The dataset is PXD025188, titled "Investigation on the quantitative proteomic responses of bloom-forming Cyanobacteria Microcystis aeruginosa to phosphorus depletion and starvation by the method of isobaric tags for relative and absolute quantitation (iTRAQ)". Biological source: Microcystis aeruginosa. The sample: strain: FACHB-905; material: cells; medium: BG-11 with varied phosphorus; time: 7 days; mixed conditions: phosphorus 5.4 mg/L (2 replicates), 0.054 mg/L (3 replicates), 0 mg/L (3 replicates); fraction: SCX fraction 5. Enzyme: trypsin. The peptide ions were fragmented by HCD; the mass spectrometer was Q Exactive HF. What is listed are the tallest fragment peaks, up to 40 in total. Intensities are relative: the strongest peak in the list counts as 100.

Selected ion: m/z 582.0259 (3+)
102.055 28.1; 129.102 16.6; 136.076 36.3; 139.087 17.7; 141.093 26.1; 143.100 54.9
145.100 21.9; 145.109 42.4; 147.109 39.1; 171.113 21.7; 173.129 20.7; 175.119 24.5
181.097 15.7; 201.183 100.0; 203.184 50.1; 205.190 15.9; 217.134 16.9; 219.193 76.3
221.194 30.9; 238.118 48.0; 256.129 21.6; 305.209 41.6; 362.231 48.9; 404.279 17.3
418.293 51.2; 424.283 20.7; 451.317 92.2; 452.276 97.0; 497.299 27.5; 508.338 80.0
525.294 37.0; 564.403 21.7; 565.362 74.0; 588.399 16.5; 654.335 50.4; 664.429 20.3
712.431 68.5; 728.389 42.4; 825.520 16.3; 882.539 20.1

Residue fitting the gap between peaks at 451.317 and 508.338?
The match is glycine (G): gap 57.021, residue mass 57.021.

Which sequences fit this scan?
1. (itraq8)-FIFLGPTGVGK(itraq8): 99%

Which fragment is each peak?
238.118 (int(GPT-H2O)), 256.129 (int(GPT)), 305.209 (tag ion), 424.283 (a_1), 451.317 (y_1), 452.276 (b_1), 508.338 (y_2), 565.362 (b_2), 664.429 (y_4), 712.431 (b_3), 825.520 (b_4), 882.539 (b_5)

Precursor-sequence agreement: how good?
Referenced to the computed m/z of 582.0254, the error is +0.8 ppm.